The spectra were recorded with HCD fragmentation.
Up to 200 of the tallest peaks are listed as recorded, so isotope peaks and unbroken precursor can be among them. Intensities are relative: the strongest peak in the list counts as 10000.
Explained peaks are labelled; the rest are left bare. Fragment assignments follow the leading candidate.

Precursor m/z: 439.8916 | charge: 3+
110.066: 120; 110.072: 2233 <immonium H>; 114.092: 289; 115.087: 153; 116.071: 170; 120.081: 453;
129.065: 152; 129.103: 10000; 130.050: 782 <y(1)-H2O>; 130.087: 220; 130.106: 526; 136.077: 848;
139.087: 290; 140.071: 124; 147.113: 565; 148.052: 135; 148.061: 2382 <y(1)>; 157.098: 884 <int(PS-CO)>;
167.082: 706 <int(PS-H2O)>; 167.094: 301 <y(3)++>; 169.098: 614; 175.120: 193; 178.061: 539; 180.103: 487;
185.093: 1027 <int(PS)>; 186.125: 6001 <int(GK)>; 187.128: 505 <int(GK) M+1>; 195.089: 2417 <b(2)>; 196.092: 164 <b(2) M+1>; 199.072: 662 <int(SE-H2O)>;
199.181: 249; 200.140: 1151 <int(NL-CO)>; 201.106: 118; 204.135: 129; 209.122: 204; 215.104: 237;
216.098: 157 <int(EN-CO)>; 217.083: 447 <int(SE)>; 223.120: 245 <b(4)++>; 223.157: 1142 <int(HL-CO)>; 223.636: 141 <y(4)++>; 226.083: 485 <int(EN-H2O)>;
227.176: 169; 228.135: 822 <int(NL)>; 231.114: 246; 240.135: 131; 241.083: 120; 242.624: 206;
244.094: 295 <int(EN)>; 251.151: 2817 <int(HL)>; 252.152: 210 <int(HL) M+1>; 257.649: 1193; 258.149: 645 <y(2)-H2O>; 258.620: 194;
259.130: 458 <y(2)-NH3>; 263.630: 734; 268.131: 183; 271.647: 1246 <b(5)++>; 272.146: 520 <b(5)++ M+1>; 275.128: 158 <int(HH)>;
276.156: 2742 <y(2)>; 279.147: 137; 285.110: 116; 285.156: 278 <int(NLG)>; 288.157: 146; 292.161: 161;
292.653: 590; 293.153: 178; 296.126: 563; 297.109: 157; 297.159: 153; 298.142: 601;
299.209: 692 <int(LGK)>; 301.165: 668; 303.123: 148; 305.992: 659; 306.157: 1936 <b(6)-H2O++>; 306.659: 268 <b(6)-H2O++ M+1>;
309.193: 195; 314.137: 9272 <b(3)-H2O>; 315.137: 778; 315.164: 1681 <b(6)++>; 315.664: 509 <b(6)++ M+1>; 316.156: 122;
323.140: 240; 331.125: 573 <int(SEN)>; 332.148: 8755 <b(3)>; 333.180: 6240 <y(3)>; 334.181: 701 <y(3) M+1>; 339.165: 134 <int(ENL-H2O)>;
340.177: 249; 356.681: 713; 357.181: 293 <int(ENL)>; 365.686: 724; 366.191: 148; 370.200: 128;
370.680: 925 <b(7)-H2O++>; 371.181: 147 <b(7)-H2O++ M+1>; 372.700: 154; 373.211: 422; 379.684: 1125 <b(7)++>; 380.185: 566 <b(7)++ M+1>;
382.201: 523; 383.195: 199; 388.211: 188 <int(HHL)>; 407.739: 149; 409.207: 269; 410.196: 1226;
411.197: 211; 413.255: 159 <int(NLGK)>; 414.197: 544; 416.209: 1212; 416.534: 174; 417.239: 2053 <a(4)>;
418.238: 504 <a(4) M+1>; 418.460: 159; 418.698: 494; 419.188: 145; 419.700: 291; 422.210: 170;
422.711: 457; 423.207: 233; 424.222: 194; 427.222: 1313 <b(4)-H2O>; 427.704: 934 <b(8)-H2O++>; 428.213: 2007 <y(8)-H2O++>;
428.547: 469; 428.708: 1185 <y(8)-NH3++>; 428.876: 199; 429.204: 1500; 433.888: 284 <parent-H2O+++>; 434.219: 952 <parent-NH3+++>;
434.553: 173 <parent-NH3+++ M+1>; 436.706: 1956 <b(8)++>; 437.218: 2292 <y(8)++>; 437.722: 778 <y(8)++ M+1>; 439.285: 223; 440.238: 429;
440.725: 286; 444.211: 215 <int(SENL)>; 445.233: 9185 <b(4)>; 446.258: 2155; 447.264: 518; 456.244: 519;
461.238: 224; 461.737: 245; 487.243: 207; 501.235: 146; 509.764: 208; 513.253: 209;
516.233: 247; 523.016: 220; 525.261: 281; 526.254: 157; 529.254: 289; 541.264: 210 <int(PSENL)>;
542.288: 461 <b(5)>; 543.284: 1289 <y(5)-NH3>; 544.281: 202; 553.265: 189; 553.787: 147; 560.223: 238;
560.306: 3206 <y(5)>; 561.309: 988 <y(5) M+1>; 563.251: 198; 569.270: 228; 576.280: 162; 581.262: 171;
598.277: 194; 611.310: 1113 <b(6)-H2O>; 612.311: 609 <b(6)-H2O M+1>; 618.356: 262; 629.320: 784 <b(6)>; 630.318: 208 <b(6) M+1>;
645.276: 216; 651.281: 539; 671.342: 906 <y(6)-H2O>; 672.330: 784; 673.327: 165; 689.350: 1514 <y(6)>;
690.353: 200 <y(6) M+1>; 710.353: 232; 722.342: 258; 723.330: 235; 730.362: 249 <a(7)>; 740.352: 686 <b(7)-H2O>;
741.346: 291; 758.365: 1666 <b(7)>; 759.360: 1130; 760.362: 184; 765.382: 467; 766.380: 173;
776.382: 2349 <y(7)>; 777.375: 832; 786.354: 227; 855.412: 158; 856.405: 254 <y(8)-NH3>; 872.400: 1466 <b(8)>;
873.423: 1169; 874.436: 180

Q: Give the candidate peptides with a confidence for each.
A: GHHLPSENLGKE (99%)

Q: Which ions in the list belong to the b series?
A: b2, b3, b4, b5, b6, b7 and b8.